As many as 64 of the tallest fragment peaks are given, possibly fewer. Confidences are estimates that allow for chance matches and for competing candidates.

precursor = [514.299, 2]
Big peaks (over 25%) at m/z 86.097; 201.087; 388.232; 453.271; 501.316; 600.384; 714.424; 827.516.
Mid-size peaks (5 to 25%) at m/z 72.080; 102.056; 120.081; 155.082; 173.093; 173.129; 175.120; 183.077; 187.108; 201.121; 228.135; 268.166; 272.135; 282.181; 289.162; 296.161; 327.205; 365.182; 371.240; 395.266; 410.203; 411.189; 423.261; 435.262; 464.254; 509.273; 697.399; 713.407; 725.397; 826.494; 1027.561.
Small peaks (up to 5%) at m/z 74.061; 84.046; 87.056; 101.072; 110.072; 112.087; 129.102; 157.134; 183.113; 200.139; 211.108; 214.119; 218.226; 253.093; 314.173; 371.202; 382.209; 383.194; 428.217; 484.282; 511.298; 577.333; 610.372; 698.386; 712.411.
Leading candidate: EALNVLVNR - 99%
Calculated mass: 1026.5822 Da
Matched intensity: 71%
Backbone bonds with an ion: 7 of 8
Species: Homo sapiens
Measured neutral mass: 1026.583 Da
Fragment assignments: 501.316 y4 | 714.424 y6 | 86.097 immonium L/I | 388.232 y3 | 600.384 y5 | 201.087 b2 | 827.516 y7 | 173.093 a2 | 228.135 int LN | 289.162 y2 | 72.080 immonium V | 509.273 b5-18 | 175.120 y1 | 183.077 b2-18 | 296.161 b3-18 | 410.203 b4-18 | 697.399 y6-17 | 102.056 a1 | 272.135 y2-17 | 411.189 b4-17 | 327.205 int LNV | 314.173 b3 | 84.046 immonium E-18 | 200.139 int LN-28 | 214.119 int NV | 371.202 y3-17 | 87.056 immonium N | 484.282 y4-17 | 428.217 b4 | 112.087 immonium R-17

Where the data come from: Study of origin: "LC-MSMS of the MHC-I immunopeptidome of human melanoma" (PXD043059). The sample was prepared from Homo sapiens. These are peptides measured without any protease digest. Instrument used: orbitrap.